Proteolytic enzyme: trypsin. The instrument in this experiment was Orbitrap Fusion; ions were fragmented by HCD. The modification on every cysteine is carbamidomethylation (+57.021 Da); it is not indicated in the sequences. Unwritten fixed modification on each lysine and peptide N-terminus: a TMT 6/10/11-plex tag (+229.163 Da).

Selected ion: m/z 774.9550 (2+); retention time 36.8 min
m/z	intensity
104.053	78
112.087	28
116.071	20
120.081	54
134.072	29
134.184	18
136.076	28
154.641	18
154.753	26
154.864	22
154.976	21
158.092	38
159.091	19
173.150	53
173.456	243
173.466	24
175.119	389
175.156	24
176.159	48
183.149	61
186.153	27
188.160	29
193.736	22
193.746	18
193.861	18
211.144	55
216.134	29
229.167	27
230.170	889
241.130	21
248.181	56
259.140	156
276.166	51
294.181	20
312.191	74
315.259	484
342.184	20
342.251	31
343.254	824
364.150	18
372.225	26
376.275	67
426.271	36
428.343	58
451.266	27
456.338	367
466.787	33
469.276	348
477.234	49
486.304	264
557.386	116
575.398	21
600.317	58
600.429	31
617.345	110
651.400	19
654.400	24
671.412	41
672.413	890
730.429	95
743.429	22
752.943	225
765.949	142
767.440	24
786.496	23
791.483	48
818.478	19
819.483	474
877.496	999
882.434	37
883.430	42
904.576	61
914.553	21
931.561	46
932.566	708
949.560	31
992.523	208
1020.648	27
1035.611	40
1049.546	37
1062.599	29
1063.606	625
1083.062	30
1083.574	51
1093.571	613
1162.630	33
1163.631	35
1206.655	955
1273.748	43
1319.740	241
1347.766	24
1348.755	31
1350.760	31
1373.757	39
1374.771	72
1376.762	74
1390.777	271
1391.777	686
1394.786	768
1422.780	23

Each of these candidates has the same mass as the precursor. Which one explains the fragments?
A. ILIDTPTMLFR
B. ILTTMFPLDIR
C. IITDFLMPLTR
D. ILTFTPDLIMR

Candidate C: IITDFLMPLTR. Matches among the b and y ions: 6 for A, 8 for B, 17 for C and 8 for D.

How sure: very high
Ion assignments: 104.053 imm M | 112.087 imm R-NH3 | 120.081 imm F | 158.092 y1-NH3 | 175.119 y1 | 183.149 int. PL-CO | 211.144 int. PL | 230.170 intact tag | 259.140 y2-NH3 | 276.166 y2 | 294.181 int. PLT-H2O | 312.191 int. PLT | 315.259 a1 | 342.184 int. LMP | 343.254 b1 | 364.150 int. TDF | 372.225 y3-NH3 | 428.343 a2 | 456.338 b2 | 469.276 y4-NH3 | 477.234 int. ITDF | 486.304 y4 | 557.386 b3 | 600.317 y5-NH3 | 617.345 y5 | 654.400 b4-H2O | 672.413 b4 | 730.429 y6 | 765.949 parent-H2O 2+ | 791.483 a5 | 819.483 b5 | 877.496 y7 | 904.576 a6 | 914.553 b6-H2O | 932.566 b6 | 992.523 y8 | 1035.611 a7 | 1063.606 b7 | 1093.571 y9 | 1206.655 y10 | 1273.748 b9